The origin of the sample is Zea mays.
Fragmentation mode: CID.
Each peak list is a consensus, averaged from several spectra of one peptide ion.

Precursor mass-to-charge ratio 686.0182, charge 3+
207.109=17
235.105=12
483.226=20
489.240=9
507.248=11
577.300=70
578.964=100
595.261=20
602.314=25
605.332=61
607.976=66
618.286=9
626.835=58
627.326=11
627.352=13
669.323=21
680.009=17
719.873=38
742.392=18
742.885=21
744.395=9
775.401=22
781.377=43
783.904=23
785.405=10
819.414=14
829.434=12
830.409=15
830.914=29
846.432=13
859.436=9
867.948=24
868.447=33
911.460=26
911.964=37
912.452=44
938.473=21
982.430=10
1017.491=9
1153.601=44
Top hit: AYSPAQWVPLNSHPVFSR 0.99
Chemical formula: C96H138N26O25 | Monoisotopic mass: 2055.0326 Da | Matched intensity: 74% | Cleavages seen: 10 of 17 | Residues whose order the peaks leave open: A1-Y2, P9-N11, P14-R18
Assigned peaks:
mz,ion
605.332,y5
742.392,y6
829.434,y7
1153.601,y10
577.300,y10++
626.835,y11++
719.873,y12++
783.904,y13++
819.414,y14++
867.948,y15++
578.964,y15+++
911.460,y16++
607.976,y16+++
235.105,b2
618.286,b6
775.401,y13-NH3++
859.436,y15-NH3++
207.109,a2
680.009,precursor-H2O+++
483.226,PAQW internal
627.326,y11++ M+1
868.447,y15++ M+1
911.964,y16++ M+1
912.452,y16++ M+2